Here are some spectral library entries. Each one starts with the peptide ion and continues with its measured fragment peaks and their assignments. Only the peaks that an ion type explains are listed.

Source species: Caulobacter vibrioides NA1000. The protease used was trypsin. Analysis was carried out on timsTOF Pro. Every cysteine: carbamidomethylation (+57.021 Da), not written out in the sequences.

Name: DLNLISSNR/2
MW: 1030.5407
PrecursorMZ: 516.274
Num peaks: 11
201.12 4 a2
228.14 5 internal-LN
325.15 4 b3-18
343.16 24 b3
376.19 5 y3
456.25 11 b4
463.23 83 y4
576.31 100 y5
689.39 25 y6
786.41 21 y7-17
803.44 38 y7
Confidence: high, 99%

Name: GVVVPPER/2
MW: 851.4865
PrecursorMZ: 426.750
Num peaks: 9
256.17 7 b3
294.18 5 internal-VPP
393.25 4 internal-VVPP
401.22 22 y3
481.24 11 y4-17
498.26 100 y4
579.31 8 y5-18
597.33 22 y5
696.40 15 y6
Confidence: high, 99%

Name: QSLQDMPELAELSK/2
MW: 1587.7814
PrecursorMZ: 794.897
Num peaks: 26
311.17 8 b3-18
312.16 6 b3-17
329.18 13 b3
347.23 12 y3
357.18 10 internal-LQD
440.22 12 b4-17
457.24 10 b4
488.22 4 internal-LQDM
547.31 8 y5
554.26 9 b5-18
555.24 53 b5-17
572.27 11 b5
630.81 12 y11(2+)
660.38 5 y6
686.28 18 b6-17
703.31 7 b6
785.89 43 parent-18(2+)
789.43 5 y7
886.48 82 y8
1017.53 16 y9
1042.49 4 b9
1132.55 18 y10
1242.58 10 b11
1260.61 11 y11
1356.69 6 y12-17
1588.78 100 parent
Confidence: high, 99%